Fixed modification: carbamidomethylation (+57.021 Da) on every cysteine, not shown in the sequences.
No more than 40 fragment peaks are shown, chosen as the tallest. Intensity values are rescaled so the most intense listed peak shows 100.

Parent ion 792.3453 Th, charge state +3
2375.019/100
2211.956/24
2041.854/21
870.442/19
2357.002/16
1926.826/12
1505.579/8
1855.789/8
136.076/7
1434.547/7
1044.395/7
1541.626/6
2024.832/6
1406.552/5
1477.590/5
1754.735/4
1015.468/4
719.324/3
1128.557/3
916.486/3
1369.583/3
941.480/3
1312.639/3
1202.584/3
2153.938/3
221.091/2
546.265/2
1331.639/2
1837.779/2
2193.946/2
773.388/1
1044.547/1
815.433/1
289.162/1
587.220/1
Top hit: YGIDATNVGDEGGFAPNIQENR and a calcium ion in place of two protons (+37.947 Da), position not fixed by the fragments, probability 90%
Peak annotations: 289.16 y2 | 546.27 y4 | 773.39 y6 | 870.44 y7 | 941.48 y8 | 1202.58 y11 | 1331.64 y12 | 1541.63 y14 | 1754.74 y16 | 1855.79 y17 | 1926.83 y18 | 2041.85 y19 | 2211.96 y21 | 221.09 b2 | 1044.40 b10 | 1434.55 b14 | 1505.58 b15 | 1837.78 y17-H2O | 2024.83 y19-NH3 | 2193.95 y21-H2O | 1406.55 a14 | 1477.59 a15 | 2375.02 parent | 136.08 imm(Y)

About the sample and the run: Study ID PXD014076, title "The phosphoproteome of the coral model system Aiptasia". The sample analysed here came from Exaiptasia diaphana. Digestion of the proteins employed trypsin. Charge deconvolution was applied to those fragments whose charge was readable.